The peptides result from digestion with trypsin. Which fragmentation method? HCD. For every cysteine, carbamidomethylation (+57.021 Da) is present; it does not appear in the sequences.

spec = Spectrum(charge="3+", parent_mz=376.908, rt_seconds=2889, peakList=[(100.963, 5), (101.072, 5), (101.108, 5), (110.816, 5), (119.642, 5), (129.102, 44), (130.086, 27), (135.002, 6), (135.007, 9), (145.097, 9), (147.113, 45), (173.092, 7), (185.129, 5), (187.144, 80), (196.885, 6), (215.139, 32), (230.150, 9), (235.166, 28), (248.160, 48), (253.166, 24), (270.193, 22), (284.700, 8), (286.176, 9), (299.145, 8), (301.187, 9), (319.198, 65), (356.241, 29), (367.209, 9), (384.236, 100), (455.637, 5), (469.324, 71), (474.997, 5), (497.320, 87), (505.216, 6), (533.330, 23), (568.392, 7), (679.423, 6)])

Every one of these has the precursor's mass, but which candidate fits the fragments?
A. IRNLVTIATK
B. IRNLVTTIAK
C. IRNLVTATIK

Pick A, IRNLVTIATK. Series b and y, matched ions: 7 for A, 5 for B and 5 for C.

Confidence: confident
Fragment assignments:
- 101.108: Imm-K
- 129.102: y(1)-H2O
- 130.086: y(1)-NH3
- 145.097: int. AT-CO
- 147.113: y(1)
- 173.092: int. AT
- 185.129: int. IA
- 187.144: int. TI-CO
- 215.139: int. TI
- 230.150: y(2)-H2O
- 248.160: y(2)
- 253.166: b(2)-NH3
- 270.193: b(2)
- 286.176: int. TIA
- 301.187: y(3)-H2O
- 319.198: y(3)
- 356.241: a(3)
- 367.209: b(3)-NH3
- 384.236: b(3)
- 469.324: a(4)
- 497.320: b(4)
- 533.330: y(5)
- 679.423: b(6)-H2O